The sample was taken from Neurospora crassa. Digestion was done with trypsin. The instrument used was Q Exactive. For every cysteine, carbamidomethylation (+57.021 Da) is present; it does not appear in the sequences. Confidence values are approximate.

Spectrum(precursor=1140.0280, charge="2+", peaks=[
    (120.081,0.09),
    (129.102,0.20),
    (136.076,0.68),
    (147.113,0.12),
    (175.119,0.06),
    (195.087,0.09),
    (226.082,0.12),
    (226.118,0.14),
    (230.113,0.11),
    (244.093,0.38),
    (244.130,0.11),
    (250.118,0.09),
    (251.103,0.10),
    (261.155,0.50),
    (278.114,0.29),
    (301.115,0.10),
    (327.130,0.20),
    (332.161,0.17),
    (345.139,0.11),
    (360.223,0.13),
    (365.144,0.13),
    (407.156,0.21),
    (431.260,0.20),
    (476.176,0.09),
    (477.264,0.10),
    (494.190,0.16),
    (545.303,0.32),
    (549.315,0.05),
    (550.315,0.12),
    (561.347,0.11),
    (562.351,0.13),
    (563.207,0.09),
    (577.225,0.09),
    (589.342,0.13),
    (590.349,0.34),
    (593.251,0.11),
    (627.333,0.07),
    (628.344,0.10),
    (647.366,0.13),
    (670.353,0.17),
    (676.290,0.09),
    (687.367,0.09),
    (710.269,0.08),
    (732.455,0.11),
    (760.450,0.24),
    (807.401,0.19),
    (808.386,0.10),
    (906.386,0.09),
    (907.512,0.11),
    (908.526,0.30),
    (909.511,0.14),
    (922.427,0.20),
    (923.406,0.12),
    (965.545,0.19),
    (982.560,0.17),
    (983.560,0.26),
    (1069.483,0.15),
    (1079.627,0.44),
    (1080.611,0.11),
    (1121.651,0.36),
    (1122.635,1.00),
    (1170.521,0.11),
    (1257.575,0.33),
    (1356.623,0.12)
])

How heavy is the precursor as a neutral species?
In daltons, 2278.041, from (m/z − 1.00728) × 2.

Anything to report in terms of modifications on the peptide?
No modification to report.

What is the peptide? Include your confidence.
VSYNETTQVSTFDFDNAVNK (0.99)

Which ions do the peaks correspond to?
imm F: 120.081
y(1)-H2O: 129.102
imm Y: 136.076
y(1): 147.113
y(2)-NH3: 244.130
y(2): 261.155
internal-DNA: 301.115
internal-NET-H2O: 327.130
b(3)-H2O: 332.161
internal-NET: 345.139
y(3): 360.223
internal-SYN: 365.144
internal-YNE: 407.156
y(4): 431.260
internal-SYNE: 494.190
y(5): 545.303
b(5): 593.251
b(6)-H2O: 676.290
y(7): 807.401
b(8)-NH3: 906.386
y(8): 922.427
b(8): 923.406
y(9): 1069.483
y(10): 1170.521
y(11): 1257.575
y(12): 1356.623

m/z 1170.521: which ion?
The peak at m/z 1170.521 is the ion y(10), which here means the last 10 residues (TFDFDNAVNK), charge 1+.